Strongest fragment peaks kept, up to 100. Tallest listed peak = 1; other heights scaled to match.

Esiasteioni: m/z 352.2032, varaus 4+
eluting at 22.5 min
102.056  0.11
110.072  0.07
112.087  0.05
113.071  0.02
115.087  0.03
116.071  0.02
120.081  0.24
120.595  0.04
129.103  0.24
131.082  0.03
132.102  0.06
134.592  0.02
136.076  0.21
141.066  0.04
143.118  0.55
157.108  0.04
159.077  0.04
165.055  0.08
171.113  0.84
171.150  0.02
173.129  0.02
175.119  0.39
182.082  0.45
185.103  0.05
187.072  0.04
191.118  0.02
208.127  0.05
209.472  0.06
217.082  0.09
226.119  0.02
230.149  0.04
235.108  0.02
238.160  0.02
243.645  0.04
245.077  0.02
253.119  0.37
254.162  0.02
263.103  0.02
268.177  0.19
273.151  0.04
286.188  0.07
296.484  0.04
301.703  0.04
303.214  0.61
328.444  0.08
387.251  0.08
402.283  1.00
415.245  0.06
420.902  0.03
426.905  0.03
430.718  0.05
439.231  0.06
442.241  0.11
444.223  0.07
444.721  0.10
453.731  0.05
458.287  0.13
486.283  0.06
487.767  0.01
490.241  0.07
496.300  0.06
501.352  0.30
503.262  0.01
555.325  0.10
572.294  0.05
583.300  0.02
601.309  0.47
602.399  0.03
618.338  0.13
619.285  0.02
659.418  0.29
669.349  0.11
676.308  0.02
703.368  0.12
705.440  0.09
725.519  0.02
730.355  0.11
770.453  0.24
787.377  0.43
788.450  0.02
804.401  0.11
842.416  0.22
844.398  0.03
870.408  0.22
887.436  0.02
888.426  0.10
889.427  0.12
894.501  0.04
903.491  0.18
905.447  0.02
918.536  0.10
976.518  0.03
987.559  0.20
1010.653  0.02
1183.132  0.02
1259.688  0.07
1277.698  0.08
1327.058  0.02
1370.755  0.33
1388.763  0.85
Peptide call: KRFADEGTVVKR (high)
Mods: none
Molecular formula: C61H104N20O18
Calculated mass: 1404.7837 Da
Share of listed intensity explained: 47%
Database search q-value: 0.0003
Protein match: Putative E3 ubiquitin-protein ligase UBR7 (UBR7, Q8N806)
Organism: Homo sapiens
Order taken from the database: R2-F3
Peak labels:
102.056	imm E
112.087	imm R-NH3
120.081	imm F
131.082	int GT-CO
134.592	b2-NH3^2
141.066	int GT-H2O
157.108	y1-H2O
159.077	int GT
175.119	y1
187.072	int AD
208.127	b3-NH3^2
217.082	int DE-CO
243.645	b4-NH3^2
245.077	int DE
268.177	b2-NH3
286.188	y2-NH3
301.703	y5^2
303.214	y2
402.283	y3
415.245	b3-NH3
444.223	b8-H2O^2
486.283	b4-NH3
487.767	y9^2
490.241	int RFAD
501.352	y4
601.309	b5-NH3
602.399	y5
618.338	b5
659.418	y6
730.355	b6-NH3
770.453	y7-H2O
787.377	b7-NH3
804.401	b7
887.436	b8-H2O
888.426	b8-NH3
889.427	b8-NH3 13C
903.491	y8
905.447	b8
1259.688	y11-H2O
1277.698	y11

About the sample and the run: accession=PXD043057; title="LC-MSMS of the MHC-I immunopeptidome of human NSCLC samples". The sample was taken from Homo sapiens. Sample details: material: lung tumor tissue; clinical group: non-small cell lung carcinoma; extract: MHC class I immunoprecipitation (W6/32), eluted peptides. No enzymatic digestion preceded the measurement of these peptides. Mass spectrometer: orbitrap.